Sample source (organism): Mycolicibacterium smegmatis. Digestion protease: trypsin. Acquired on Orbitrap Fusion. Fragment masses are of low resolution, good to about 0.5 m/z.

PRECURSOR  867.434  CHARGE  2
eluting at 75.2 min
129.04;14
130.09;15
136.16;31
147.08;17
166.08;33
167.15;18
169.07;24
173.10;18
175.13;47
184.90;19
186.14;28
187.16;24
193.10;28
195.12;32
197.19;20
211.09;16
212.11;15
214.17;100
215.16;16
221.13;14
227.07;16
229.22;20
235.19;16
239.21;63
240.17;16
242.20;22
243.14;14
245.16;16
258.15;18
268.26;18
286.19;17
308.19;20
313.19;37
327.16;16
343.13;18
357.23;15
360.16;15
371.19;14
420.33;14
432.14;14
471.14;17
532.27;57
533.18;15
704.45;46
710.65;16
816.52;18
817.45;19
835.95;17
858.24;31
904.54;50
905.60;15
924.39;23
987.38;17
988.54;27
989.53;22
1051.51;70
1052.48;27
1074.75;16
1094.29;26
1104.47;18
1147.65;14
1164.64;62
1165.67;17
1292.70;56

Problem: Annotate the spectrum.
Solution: 136.16 (imm Y); 175.13 (y1); 186.14 (a2); 197.19 (b2-NH3); 214.17 (b2); 313.19 (b3); 532.27 (y4); 533.18 (y4 isotope); 704.45 (y6); 817.45 (y7); 858.24 (p-H2O 2+); 904.54 (y8); 905.60 (y8 isotope); 1051.51 (y9); 1052.48 (y9 isotope); 1147.65 (y10-NH3); 1164.64 (y10); 1165.67 (y10 isotope); 1292.70 (y12)

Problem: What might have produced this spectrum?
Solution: VNVEGALFSLGDGHYR 0.99

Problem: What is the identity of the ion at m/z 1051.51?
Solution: The ion at m/z 1051.51 is y9, corresponding to the last 9 residues (FSLGDGHYR), charge 1+.